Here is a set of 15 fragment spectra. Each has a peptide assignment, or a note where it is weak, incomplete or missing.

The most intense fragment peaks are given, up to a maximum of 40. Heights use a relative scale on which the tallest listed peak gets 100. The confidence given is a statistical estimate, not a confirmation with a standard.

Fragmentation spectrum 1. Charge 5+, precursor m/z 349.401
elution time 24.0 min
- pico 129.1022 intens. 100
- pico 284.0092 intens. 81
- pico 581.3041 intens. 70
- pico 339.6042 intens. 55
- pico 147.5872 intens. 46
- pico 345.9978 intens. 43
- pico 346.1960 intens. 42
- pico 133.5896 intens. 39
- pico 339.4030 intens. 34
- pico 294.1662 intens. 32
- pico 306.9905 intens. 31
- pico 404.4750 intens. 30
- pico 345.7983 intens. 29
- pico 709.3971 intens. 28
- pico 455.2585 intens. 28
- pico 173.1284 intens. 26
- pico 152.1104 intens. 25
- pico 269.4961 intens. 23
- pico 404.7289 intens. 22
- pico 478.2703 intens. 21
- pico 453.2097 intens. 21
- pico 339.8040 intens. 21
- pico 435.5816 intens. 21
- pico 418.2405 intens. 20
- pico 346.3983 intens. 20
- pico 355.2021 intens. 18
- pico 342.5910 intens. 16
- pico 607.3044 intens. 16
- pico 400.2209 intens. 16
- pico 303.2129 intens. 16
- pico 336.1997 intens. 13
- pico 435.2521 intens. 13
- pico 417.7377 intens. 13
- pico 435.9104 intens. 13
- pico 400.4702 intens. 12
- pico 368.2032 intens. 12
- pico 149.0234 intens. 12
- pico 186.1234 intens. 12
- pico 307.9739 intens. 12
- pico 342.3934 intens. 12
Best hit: RHQQGKVTVKYDRK 0.99
Assignments:
303.2129,y2
152.1104,y2++
418.2405,y3
581.3041,y4
709.3971,y5
355.2021,y5++
455.2585,y7++
294.1662,b2
147.5872,b2++
607.3044,b5
368.2032,b6++
417.7377,b7++
129.1022,y1-H2O
346.1960,y5-H2O++
345.7983,p-H2O^5
345.9978,p-NH3^5

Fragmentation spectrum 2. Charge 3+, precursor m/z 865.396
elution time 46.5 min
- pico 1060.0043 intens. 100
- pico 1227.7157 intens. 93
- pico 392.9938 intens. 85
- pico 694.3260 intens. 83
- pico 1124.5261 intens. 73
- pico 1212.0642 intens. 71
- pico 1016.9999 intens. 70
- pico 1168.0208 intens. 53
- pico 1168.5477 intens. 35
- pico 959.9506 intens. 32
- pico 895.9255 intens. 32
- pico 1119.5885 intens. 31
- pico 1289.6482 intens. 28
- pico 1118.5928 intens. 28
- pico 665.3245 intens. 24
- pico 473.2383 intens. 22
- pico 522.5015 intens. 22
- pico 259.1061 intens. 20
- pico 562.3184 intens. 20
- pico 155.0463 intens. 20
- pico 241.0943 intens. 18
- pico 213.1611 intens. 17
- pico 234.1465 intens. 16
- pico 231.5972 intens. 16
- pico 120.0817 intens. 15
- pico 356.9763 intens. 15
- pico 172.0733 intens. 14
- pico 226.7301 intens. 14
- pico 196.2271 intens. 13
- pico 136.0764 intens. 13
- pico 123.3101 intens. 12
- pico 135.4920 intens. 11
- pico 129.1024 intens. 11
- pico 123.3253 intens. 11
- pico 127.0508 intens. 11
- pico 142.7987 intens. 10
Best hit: GNSSESIEAIREYEEEFFQN(deam)SK 0.35; or GNSSESIEAIREYEEEFFQNSK isolated at M+1 0.15; or GNSSESIEAIREYEEEFFQ(deam)NSK 0.10; or anything else 0.40
Assignments under the best match:
234.1465,y2
895.9255,y14++
1016.9999,y16++
1168.5477,y19++
1212.0642,y20++
172.0733,b2
259.1061,b3
129.1024,y1-H2O
155.0463,b2-NH3
241.0943,b3-H2O
120.0817,imm F
136.0764,imm Y

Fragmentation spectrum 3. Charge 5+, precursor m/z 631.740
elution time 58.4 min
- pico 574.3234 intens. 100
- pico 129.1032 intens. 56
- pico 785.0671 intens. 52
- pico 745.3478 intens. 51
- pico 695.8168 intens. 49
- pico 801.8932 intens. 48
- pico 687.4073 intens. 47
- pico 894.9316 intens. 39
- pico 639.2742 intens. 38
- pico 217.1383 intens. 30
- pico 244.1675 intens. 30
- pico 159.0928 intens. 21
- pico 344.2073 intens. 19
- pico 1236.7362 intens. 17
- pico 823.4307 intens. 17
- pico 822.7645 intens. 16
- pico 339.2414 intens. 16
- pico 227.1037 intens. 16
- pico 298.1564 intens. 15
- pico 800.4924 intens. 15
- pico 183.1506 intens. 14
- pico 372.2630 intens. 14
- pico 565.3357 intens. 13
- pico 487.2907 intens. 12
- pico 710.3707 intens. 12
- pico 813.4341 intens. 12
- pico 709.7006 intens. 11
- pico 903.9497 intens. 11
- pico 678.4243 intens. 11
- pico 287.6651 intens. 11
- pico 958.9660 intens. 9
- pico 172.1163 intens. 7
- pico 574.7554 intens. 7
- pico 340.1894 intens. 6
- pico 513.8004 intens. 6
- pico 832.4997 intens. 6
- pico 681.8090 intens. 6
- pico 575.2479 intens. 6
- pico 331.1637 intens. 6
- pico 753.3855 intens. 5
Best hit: MIESMSRPSMELVLWKPLPELLSDKPK 0.90
Assignments:
244.1675,y2
372.2630,y3
487.2907,y4
574.3234,y5
287.6651,y5++
687.4073,y6
344.2073,y6++
800.4924,y7
513.8004,y9++
1236.7362,y11
832.4997,y14++
710.3707,b18+++
823.4307,b21+++
129.1032,y1-H2O
217.1383,a2
227.1037,PE internal
331.1637,SDK internal
339.2414,KPL internal
340.1894,LPE internal
159.0928,imm W

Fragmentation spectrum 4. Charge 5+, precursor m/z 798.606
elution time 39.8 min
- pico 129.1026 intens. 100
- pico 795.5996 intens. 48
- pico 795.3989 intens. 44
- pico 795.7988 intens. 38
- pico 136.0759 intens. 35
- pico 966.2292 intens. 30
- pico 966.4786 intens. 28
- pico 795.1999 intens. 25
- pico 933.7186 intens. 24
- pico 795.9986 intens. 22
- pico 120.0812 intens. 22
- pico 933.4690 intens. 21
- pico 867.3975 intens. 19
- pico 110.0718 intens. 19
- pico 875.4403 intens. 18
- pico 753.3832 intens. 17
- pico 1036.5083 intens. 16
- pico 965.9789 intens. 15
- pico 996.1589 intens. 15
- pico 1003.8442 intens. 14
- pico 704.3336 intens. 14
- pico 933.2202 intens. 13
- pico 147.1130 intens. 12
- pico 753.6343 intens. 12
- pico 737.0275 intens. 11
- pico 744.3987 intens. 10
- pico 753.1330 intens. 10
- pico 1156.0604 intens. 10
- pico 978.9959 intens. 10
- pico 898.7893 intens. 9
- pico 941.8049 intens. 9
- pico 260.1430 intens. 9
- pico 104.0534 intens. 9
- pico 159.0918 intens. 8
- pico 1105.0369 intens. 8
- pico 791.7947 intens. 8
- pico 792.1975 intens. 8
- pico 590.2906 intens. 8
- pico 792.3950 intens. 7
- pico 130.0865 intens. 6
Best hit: KMLEEIMKYEASILTHDSSIRYLQEIYNSNNQK 0.90
Assignments:
147.1130,y1
590.2906,y5
704.3336,y6
867.3975,y7
978.9959,y16++
1036.5083,y17++
1105.0369,y18++
737.0275,y18+++
898.7893,y23+++
941.8049,y24+++
996.1589,y25+++
260.1430,b2
744.3987,b6
875.4403,b7
1003.8442,b25+++
129.1026,y1-H2O
130.0865,y1-NH3
795.1999,p-NH3^5
104.0534,imm M
110.0718,imm H
136.0759,imm Y
795.3989,p-NH3^5 M+1
795.5996,p-NH3^5 M+2
795.7988,p-NH3^5 M+3

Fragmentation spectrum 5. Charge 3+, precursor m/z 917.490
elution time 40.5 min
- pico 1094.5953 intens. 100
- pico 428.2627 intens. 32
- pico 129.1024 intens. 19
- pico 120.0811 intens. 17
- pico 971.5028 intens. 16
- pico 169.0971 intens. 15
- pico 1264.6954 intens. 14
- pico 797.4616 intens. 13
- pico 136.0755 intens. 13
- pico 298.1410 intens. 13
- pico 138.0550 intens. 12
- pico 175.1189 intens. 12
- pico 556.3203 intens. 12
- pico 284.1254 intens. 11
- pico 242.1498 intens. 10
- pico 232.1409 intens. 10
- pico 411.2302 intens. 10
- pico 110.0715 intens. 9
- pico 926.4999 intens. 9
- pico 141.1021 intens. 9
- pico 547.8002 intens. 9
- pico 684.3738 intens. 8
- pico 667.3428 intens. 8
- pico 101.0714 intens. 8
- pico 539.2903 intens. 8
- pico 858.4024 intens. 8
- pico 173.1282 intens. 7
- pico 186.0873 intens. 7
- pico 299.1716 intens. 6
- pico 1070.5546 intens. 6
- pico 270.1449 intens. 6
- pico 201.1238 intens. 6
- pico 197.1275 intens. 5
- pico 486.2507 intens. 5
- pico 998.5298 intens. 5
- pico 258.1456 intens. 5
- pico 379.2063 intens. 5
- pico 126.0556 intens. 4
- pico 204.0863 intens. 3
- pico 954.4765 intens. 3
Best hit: QLHTAYSGLVSSLQGLPAELQQPVGR isolated at M+1 0.70; or QLHTAYSGLVSSLQ(deam)GLPAELQQPVGR 0.20
A deamidated peptide is hard to tell from a heavier isotope of the unmodified one.
Assignments under the best match:
175.1189,y1
232.1409,y2
428.2627,y4
556.3203,y5
684.3738,y6
797.4616,y7
926.4999,y8
1094.5953,y10
547.8002,y10++
1264.6954,y12
242.1498,b2
379.2063,b3
858.4024,b8
971.5028,b9
486.2507,b9++
1070.5546,b10
411.2302,y4-NH3
539.2903,y5-NH3
667.3428,y6-NH3
954.4765,b9-NH3
101.0714,a1
141.1021,PA-CO internal
169.0971,PA internal
173.1282,SL-CO internal
186.0873,QG internal
197.1275,PV internal
201.1238,SL internal
258.1456,SGL internal
298.1410,PAE internal
299.1716,LQG internal
110.0715,imm H
136.0755,imm Y

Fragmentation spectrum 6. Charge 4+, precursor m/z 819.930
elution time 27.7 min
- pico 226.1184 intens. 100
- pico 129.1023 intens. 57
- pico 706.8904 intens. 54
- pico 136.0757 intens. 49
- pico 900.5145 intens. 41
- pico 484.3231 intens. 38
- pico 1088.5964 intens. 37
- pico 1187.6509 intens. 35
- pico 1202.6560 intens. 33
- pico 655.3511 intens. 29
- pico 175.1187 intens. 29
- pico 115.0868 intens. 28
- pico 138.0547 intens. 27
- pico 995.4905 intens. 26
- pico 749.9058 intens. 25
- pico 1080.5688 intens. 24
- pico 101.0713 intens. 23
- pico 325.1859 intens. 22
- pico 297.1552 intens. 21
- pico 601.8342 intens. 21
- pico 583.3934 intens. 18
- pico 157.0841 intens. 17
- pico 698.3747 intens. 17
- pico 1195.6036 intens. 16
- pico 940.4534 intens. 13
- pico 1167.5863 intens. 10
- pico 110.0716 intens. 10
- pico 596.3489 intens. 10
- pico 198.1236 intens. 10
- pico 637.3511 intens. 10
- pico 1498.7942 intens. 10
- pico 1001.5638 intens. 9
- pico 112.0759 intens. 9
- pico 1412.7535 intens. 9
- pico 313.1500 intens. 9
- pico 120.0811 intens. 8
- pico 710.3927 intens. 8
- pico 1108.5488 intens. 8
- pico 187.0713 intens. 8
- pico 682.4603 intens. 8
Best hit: RVASGPSPGEGISPQSAQAPQAPGDNHVVPVLR isolated at M+1 0.90
Assignments:
175.1187,y1
484.3231,y4
583.3934,y5
682.4603,y6
1202.6560,y11
601.8342,y11++
637.3511,y12++
1498.7942,y14
749.9058,y14++
655.3511,b7
995.4905,b11
1195.6036,b13
120.0811,b2-NH3++
226.1184,APG internal
297.1552,QAP internal
313.1500,SPQ internal
101.0713,imm Q
110.0716,imm H

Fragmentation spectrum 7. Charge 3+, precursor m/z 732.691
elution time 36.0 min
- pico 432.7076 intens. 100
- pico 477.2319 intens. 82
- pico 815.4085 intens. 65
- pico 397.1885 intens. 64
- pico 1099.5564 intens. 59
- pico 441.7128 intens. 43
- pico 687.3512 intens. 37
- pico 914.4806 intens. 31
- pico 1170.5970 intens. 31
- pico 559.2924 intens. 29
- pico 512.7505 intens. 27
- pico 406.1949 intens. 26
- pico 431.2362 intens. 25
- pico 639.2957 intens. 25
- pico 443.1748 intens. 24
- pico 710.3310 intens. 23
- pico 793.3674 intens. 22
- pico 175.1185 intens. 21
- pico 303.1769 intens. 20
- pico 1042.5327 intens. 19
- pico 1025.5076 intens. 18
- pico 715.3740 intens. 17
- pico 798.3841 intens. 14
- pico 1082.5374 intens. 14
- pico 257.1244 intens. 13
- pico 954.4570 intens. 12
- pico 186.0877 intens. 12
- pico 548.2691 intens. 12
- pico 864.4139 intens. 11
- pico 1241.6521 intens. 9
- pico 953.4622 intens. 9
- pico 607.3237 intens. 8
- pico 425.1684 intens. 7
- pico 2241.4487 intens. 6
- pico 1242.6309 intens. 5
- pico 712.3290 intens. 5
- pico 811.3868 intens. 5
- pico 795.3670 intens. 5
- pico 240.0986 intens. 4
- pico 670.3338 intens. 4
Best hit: (ac)-EDSAPVATAAAAGQVQQQQQR 0.99
Assignments:
175.1185,y1
303.1769,y2
431.2362,y3
559.2924,y4
687.3512,y5
815.4085,y6
914.4806,y7
1042.5327,y8
1099.5564,y9
1170.5970,y10
670.3338,y5-NH3
798.3841,y6-NH3
1025.5076,y8-NH3
1082.5374,y9-NH3
186.0877,GQ internal
257.1244,QQ internal

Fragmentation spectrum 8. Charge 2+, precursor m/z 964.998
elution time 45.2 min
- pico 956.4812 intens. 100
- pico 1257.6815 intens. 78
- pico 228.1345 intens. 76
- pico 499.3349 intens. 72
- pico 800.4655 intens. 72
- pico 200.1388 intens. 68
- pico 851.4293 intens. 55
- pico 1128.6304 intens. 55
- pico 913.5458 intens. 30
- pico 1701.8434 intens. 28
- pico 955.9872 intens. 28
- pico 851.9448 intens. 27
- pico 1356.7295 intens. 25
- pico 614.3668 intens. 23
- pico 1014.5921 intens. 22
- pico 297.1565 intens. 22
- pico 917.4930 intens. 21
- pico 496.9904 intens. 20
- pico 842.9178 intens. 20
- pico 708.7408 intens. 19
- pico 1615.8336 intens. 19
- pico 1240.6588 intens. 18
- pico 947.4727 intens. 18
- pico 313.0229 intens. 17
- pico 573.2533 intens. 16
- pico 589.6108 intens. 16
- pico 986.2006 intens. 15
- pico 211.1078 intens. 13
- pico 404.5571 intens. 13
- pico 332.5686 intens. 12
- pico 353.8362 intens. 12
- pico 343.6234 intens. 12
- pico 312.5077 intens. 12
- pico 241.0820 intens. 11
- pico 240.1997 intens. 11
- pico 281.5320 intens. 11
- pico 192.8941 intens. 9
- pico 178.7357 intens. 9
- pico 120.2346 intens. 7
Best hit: NLSEEVENTISVDRPVK 0.99
Assignments:
499.3349,y4
614.3668,y5
800.4655,y7
913.5458,y8
1014.5921,y9
1128.6304,y10
1257.6815,y11
1356.7295,y12
1701.8434,y15
851.4293,y15++
228.1345,b2
573.2533,b5
1240.6588,y11-NH3
842.9178,y15-NH3++
211.1078,b2-NH3
297.1565,b3-H2O
200.1388,a2
955.9872,p-H2O++
956.4812,p-NH3++

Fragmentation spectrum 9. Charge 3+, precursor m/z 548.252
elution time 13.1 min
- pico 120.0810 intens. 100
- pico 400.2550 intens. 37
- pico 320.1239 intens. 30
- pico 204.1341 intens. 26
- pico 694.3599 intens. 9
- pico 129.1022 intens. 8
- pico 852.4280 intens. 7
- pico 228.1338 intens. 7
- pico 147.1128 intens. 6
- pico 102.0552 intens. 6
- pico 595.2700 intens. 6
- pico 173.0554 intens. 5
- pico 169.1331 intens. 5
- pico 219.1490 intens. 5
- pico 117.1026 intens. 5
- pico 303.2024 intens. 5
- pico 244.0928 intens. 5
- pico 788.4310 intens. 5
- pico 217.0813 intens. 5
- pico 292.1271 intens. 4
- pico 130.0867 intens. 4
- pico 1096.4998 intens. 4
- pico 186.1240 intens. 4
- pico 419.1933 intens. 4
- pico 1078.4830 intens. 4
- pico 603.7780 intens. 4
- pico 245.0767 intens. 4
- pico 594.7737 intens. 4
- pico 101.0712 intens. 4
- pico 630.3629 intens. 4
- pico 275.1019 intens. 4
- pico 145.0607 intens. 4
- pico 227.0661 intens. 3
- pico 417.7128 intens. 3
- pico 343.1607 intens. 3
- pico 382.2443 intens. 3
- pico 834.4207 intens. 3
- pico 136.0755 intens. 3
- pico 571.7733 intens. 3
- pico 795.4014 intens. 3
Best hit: DGFVQDEGTM(ox)FPVGK 0.99
Assignments:
147.1128,y1
204.1341,y2
303.2024,y3
400.2550,y4
694.3599,y6
795.4014,y7
852.4280,y8
1096.4998,y10
173.0554,b2
320.1239,b3
419.1933,b4
129.1022,y1-H2O
130.0867,y1-NH3
186.1240,y2-H2O
382.2443,y4-H2O
630.3629,y6-CH4SO
788.4310,y8-CH4SO
834.4207,y8-H2O
417.7128,y8-H2O++
1078.4830,y10-H2O
603.7780,y11-H2O++
145.0607,a2
292.1271,a3
217.0813,DE-CO internal
227.0661,DE-H2O internal
228.1338,VQ internal
244.0928,QD internal
245.0767,DE internal
343.1607,VQD internal
101.0712,imm Q
102.0552,imm E
120.0810,imm F

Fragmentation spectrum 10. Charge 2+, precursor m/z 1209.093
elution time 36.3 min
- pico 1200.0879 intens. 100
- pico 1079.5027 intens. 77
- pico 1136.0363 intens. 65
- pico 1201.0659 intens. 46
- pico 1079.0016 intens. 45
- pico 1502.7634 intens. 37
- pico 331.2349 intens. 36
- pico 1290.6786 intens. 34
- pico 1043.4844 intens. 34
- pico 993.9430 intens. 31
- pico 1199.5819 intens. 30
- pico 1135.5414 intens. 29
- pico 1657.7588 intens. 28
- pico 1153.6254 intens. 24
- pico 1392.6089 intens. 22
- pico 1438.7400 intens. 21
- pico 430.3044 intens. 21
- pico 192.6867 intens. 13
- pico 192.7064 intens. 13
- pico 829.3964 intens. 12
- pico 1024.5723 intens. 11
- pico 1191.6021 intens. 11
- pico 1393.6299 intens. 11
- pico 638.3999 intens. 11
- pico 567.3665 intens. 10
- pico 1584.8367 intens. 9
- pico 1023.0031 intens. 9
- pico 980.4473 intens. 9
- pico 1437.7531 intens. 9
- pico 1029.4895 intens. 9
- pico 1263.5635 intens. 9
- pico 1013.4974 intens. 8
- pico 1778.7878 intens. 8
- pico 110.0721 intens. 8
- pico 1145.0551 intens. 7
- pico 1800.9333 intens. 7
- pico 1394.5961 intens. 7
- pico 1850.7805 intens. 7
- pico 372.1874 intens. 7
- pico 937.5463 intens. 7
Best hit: SGVQMNTNFFHESGLEAHVALK isolated at M+1 0.90
Assignments:
331.2349,y3
430.3044,y4
567.3665,y5
638.3999,y6
937.5463,y9
1024.5723,y10
1153.6254,y11
1290.6786,y12
1437.7531,y13
1584.8367,y14
1023.0031,y18++
372.1874,b4
1263.5635,b11
1392.6089,b12
1778.7878,b16
993.9430,b18++
1043.4844,b19++
1079.0016,b20++
1135.5414,b21++
1199.5819,p-H2O++
1200.0879,p-NH3++
110.0721,imm H
1079.5027,b20++ M+1
1136.0363,b21++ M+1

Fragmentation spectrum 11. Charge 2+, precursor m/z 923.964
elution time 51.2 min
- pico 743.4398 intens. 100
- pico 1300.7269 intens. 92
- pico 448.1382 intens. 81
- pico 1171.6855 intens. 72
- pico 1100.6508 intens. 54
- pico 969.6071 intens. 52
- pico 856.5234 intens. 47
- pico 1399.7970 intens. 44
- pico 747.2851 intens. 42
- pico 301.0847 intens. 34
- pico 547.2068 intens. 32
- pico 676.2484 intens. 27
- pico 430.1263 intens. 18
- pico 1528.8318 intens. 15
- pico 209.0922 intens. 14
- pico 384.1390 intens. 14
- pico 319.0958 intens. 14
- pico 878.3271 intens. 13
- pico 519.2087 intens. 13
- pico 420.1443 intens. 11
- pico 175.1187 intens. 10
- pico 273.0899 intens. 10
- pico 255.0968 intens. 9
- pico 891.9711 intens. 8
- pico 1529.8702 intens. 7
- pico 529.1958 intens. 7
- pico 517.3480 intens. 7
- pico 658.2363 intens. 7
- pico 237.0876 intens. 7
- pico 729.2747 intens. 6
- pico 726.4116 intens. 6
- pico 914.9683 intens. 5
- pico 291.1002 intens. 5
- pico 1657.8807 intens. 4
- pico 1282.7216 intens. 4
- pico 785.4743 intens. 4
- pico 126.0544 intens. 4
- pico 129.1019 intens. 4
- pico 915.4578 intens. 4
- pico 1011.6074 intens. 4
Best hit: (ac)-M(ox)EEVEAMLLPETLKR 0.99
Assignments:
175.1187,y1
517.3480,y4
743.4398,y6
856.5234,y7
969.6071,y8
1100.6508,y9
1171.6855,y10
1300.7269,y11
1399.7970,y12
1528.8318,y13
1657.8807,y14
319.0958,b2
448.1382,b3
547.2068,b4
676.2484,b5
747.2851,b6
878.3271,b7
726.4116,y6-NH3
1282.7216,y11-H2O
255.0968,b2-CH4SO
301.0847,b2-H2O
384.1390,b3-CH4SO
430.1263,b3-H2O
529.1958,b4-H2O
658.2363,b5-H2O
729.2747,b6-H2O
291.1002,a2
420.1443,a3
519.2087,a4
891.9711,p-CH4SO++
914.9683,p-H2O++
915.4578,p-NH3++

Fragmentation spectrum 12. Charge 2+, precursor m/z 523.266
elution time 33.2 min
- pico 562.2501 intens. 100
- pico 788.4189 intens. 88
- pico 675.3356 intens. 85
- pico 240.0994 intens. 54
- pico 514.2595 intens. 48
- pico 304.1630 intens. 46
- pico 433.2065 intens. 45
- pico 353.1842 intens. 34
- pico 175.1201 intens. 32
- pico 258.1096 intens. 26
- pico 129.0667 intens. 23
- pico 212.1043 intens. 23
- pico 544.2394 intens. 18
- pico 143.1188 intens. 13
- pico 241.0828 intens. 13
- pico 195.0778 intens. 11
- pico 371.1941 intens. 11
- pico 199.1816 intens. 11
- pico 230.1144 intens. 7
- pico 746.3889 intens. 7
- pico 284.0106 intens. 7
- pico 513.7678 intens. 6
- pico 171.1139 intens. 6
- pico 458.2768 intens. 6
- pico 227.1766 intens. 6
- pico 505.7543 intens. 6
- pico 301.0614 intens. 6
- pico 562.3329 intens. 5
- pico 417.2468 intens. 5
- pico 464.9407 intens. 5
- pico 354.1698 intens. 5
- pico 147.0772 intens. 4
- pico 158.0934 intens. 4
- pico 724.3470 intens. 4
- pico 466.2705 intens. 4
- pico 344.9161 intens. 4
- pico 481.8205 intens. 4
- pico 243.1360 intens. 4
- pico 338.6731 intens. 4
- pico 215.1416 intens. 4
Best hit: Q(deam)QLLEEER 0.50; or QQ(deam)LLEEER 0.45
The peaks do not settle the modification site.
Assignments under the best match:
175.1201,y1
304.1630,y2
433.2065,y3
562.2501,y4
675.3356,y5
788.4189,y6
258.1096,b2
371.1941,b3
158.0934,y1-NH3
544.2394,y4-H2O
240.0994,b2-H2O
241.0828,b2-NH3
353.1842,b3-H2O
354.1698,b3-NH3
466.2705,b4-H2O
230.1144,a2
514.2595,p-H2O++
199.1816,LL-CO internal
215.1416,LE-CO internal
227.1766,LL internal
243.1360,LE internal

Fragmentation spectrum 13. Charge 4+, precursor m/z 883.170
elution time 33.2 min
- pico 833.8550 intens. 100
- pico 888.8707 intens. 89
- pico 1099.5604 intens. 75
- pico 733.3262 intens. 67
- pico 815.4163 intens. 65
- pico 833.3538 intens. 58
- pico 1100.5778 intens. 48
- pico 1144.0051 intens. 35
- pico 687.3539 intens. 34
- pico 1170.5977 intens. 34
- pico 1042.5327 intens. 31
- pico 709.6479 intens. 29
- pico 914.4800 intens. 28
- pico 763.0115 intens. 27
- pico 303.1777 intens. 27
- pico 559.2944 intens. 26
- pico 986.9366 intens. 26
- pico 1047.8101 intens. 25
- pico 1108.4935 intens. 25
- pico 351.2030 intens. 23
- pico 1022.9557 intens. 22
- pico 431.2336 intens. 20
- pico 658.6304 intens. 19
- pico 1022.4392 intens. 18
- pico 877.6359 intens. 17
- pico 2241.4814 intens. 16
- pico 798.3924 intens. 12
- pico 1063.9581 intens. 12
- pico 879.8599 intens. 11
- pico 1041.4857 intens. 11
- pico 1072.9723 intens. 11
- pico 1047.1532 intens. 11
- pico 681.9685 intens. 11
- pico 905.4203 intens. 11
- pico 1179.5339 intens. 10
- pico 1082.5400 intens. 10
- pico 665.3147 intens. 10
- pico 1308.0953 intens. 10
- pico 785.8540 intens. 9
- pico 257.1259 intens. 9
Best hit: (carb)-GGAGGSPGSSSGSGSSREDSAPVATAAAAGQVQQQQQR 0.60; or anything else 0.40
Assignments:
303.1777,y2
431.2336,y3
559.2944,y4
687.3539,y5
815.4163,y6
914.4800,y7
1042.5327,y8
1099.5604,y9
1170.5977,y10
798.3924,y6-NH3
1082.5400,y9-NH3
257.1259,AGQ internal

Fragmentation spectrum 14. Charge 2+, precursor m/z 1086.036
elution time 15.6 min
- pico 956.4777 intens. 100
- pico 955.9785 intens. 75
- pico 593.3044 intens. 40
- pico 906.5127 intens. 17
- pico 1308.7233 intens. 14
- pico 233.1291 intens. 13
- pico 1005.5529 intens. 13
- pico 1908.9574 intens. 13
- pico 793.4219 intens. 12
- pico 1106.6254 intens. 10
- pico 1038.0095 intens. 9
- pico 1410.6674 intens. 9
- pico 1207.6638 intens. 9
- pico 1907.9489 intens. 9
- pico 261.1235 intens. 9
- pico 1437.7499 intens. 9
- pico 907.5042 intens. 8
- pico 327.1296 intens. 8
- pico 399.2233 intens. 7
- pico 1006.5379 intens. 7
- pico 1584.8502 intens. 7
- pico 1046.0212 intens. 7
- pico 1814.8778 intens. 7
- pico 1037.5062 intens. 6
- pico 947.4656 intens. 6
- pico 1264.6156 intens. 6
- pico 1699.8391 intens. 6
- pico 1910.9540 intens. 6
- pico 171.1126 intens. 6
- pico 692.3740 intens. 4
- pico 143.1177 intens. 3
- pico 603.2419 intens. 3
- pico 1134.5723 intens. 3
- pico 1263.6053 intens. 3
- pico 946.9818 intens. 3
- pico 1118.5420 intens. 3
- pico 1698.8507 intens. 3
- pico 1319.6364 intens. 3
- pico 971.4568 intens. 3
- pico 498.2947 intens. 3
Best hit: PYPNN(deam)FETTTVITVPTGYR 0.60; or PYPN(deam)NFETTTVITVPTGYR 0.35
The peaks do not settle the modification site.
Assignments under the best match:
593.3044,y5
692.3740,y6
793.4219,y7
906.5127,y8
1005.5529,y9
1106.6254,y10
1207.6638,y11
1308.7233,y12
1437.7499,y13
1584.8502,y14
1699.8391,y15
1910.9540,y17
955.9785,y17++
1037.5062,y18++
261.1235,b2
946.9818,y17-H2O++
947.4656,y17-NH3++
233.1291,a2
327.1296,PNN(deam) internal
399.2233,TVPT internal
603.2419,PNN(deam)FE internal
956.4777,y17++ M+1
1038.0095,y18++ M+1

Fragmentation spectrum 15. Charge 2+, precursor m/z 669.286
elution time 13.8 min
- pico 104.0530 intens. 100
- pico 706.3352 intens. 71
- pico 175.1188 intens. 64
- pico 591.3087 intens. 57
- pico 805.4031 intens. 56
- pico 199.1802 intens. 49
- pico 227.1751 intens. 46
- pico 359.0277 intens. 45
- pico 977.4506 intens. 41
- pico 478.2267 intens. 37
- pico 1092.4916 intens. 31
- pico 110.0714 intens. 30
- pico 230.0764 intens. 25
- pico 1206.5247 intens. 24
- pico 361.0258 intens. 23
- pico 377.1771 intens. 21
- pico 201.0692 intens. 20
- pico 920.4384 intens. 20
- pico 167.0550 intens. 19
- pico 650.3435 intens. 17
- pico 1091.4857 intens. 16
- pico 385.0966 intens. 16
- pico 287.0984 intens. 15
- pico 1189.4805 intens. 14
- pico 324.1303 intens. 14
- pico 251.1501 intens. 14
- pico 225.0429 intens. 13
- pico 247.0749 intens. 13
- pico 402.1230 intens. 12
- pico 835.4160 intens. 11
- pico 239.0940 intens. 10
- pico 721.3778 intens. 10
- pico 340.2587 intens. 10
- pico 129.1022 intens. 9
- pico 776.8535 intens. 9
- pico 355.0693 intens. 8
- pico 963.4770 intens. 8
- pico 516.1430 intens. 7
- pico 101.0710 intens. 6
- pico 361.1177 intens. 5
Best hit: MN(deam)NGDVDLTSDR 0.95
Assignments:
175.1188,y1
377.1771,y3
478.2267,y4
591.3087,y5
706.3352,y6
805.4031,y7
920.4384,y8
977.4506,y9
1091.4857,y10
1206.5247,y11
247.0749,b2
361.1177,b3
516.1430,b5-NH3
230.0764,N(deam)N internal
287.0984,N(deam)NG internal
402.1230,N(deam)NGD internal
104.0530,imm M

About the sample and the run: The sample under study is from Homo sapiens. Proteolytic enzyme: trypsin. The technique used to fragment the peptides was HCD.